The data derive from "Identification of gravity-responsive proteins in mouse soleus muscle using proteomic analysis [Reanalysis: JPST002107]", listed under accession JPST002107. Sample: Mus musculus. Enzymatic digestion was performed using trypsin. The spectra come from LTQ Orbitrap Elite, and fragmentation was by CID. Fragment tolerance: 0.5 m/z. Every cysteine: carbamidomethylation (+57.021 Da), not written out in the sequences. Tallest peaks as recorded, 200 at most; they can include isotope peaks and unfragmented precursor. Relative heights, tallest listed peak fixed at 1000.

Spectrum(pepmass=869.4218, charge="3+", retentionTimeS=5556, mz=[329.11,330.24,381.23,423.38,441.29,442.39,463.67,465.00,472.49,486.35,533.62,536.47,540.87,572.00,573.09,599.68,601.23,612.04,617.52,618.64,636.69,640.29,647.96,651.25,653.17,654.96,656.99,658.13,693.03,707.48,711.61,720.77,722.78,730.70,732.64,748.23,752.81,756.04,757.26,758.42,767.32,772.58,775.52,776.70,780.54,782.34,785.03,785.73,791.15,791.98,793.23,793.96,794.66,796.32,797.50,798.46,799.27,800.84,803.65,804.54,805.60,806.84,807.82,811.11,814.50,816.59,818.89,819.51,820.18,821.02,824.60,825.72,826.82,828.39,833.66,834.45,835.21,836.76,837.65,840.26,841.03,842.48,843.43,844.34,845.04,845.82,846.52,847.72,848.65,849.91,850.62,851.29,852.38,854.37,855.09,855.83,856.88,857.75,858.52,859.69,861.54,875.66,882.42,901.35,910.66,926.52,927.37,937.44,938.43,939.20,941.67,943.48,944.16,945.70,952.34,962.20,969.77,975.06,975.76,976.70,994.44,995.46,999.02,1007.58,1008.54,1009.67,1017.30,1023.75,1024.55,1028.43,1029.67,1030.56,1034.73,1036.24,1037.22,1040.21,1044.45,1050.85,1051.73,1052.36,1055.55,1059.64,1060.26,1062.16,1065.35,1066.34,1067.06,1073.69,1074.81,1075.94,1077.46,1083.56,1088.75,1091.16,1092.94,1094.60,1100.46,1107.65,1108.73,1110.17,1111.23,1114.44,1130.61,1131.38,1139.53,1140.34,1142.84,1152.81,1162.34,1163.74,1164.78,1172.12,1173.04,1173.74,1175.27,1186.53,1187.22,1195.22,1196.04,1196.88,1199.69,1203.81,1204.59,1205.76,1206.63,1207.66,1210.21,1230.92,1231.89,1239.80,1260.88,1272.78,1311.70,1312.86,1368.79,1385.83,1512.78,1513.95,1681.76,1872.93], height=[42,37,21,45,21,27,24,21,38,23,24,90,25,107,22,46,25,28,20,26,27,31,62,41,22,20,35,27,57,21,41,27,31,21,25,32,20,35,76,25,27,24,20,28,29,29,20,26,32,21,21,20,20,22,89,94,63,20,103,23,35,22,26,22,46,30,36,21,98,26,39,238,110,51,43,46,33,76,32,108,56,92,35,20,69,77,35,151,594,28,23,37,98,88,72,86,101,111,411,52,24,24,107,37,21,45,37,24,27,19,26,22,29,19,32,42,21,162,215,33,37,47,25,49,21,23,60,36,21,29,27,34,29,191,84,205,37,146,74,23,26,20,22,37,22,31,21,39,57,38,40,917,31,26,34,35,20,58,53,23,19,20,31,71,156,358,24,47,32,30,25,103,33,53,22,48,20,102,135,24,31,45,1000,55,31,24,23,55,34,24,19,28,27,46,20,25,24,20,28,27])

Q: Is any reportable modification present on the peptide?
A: Yes. Modification(s): oxidation on M19.

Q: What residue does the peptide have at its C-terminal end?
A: It is lysine (K).

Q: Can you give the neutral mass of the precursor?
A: 2605.244 Da, calculated as (m/z − 1.00728) × 3.

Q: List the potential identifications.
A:
1. AQELSEWIHQLESEKFDLM(+15.99)EK (prob. 99%)

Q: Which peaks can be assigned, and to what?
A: {"329.11": "b3", "536.47": "y4", "572.00": "y9 2+", "651.25": "y5", "798.46": "y6", "825.72": "y13 2+", "882.42": "y14 2+", "926.52": "y7", "975.06": "y15 2+", "1036.24": "b17 2+", "1055.55": "y8", "1094.60": "b9", "1139.53": "y18 2+", "1195.22": "y19-H2O 2+", "1512.78": "y12", "1513.95": "y12 iso1"}

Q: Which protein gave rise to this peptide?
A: Troponin T, slow skeletal muscle (Tnnt1, O88346), residues 207 to 227.

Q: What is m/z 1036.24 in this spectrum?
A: The m/z 1036.24 peak is b17 2+, meaning the first 17 residues (AQELSEWIHQLESEKFD), charge 2+.

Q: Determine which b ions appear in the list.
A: b3, b9 and b17.